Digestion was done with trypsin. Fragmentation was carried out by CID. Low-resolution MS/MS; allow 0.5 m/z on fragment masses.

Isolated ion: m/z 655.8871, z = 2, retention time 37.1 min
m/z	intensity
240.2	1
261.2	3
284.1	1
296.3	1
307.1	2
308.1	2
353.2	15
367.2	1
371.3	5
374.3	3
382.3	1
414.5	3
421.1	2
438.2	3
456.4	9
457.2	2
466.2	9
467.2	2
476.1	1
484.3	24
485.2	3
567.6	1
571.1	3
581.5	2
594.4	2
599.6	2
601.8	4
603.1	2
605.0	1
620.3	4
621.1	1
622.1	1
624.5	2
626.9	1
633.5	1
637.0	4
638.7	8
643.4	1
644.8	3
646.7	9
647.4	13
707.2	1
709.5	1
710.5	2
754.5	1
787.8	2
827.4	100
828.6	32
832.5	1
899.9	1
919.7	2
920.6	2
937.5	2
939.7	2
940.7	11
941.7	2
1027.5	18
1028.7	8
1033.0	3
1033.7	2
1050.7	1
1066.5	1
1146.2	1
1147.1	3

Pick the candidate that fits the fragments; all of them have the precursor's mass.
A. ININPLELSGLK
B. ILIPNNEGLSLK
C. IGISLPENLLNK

IGISLPENLLNK, option C.

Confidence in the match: firm, 99%
Fragment matches:
  827.4 y7
  828.6 y7 isotope
  484.3 b5
  1027.5 y9
  353.2 b4-H2O
  940.7 y8
  466.2 b5-H2O
  456.4 a5
  646.7 precursor-H2O++
  1028.7 y9 isotope
  371.3 b4
  414.5 y7++
  374.3 y3
  485.2 b5 isotope
  261.2 y2
  571.1 y10++
  920.6 b9-NH3
  937.5 b9
  467.2 b5-H2O isotope
  941.7 y8 isotope